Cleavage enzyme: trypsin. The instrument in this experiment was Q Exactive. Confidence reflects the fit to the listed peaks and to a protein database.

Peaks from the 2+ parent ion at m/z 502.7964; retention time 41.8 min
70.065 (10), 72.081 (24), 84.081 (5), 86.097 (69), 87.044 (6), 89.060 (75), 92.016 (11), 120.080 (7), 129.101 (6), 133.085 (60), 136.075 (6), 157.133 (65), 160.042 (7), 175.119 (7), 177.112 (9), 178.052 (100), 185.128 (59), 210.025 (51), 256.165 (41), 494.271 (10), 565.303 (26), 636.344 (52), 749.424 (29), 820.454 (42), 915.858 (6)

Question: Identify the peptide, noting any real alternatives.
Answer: ALALAAATFR, 99%

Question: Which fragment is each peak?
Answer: 86.097 is immonium L/I; 120.080 is immonium F; 157.133 is a2; 175.119 is y1; 185.128 is b2; 256.165 is b3; 494.271 is y4; 565.303 is y5; 636.344 is y6; 749.424 is y7